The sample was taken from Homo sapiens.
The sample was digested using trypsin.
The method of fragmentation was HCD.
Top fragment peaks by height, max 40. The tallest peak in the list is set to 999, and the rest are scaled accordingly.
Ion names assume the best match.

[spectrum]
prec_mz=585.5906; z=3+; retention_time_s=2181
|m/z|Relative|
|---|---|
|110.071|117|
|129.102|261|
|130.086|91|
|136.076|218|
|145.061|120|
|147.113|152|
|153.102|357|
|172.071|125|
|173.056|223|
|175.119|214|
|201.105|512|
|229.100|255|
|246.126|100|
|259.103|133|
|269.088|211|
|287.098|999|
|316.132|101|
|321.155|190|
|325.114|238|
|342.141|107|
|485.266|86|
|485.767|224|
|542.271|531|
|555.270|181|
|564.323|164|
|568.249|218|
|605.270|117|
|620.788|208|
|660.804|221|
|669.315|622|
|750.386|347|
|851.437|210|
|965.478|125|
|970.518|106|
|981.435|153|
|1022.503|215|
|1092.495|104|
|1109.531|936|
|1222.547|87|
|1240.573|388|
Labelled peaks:
| m/z | ion |
|---|---|
| 129.10 | y1-H2O+ |
| 130.09 | y1-NH3+ |
| 145.06 | a2+ |
| 147.11 | y1+ |
| 172.07 | int GN |
| 173.06 | b2+ |
| 201.11 | int MP-CO |
| 229.10 | int MP |
| 259.10 | a3+ |
| 269.09 | b3-H2O+ |
| 287.10 | b3+ |
| 316.13 | int PMS |
| 555.27 | y10++ |
| 564.32 | y4+ |
| 620.79 | y11++ |
| 660.80 | y12-NH3++ |
| 669.32 | y12++ |
| 750.39 | y6+ |
| 851.44 | y7+ |
| 965.48 | y8+ |
| 1022.50 | y9+ |
| 1092.50 | y10-NH3+ |
| 1109.53 | y10+ |
| 1240.57 | y11+ |
Top candidate: N[Deamidated]GNMPMSGNTGENFRK
Probability correct: 0.80
Alternatives: NGN[Deamidated]MPMSGNTGENFRK - 0.15
These differ only in where the modification sits.
Protein: Tudor domain-containing protein 7 (TDRD7, Q8NHU6) | Organism: Homo sapiens